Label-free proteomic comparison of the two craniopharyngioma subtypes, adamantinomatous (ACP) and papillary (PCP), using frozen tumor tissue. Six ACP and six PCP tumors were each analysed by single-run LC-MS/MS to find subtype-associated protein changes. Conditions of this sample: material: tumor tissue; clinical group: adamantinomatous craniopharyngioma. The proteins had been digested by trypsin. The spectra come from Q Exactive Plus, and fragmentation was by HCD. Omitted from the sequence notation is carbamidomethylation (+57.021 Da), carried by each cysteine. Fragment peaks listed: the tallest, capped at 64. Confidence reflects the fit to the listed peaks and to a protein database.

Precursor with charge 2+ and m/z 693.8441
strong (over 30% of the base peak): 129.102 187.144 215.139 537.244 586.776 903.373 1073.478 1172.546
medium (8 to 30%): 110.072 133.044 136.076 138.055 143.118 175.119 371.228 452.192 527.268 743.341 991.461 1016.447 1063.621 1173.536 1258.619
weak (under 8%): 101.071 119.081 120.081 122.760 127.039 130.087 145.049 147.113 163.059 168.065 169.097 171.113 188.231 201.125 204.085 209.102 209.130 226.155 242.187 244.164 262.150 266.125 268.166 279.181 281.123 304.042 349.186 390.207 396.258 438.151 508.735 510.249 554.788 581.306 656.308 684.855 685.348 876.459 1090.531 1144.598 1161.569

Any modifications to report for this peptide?
No, none to report.

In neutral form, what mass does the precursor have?
Neutral mass = 2 × (m/z − 1.00728) = 1385.674 Da.

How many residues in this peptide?
12 amino acid residues.

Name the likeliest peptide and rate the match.
1. TLVGICSEHQSR (firm)

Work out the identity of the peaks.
{"imm Q": 101.071, "imm H": 110.072, "imm C(cam)": 133.044, "int GI-CO": 143.118, "int GI": 171.113, "y1": 175.119, "a2": 187.144, "b2": 215.139, "y2": 262.150, "int HQ": 266.125, "b4": 371.228, "y3": 390.207, "y7^2+": 452.192, "y8^2+": 508.735, "y4": 527.268, "y9^2+": 537.244, "y10^2+": 586.776, "y5": 656.308, "y6": 743.341, "y7": 903.373, "y8": 1016.447, "y9": 1073.478, "y10": 1172.546}

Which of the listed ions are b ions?
b2 and b4.

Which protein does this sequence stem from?
Protein unc-45 homolog A (UNC45A, Q9H3U1), residues 218 to 229.

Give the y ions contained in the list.
y1, y2, y3, y4, y5, y6, y7, y8, y9 and y10.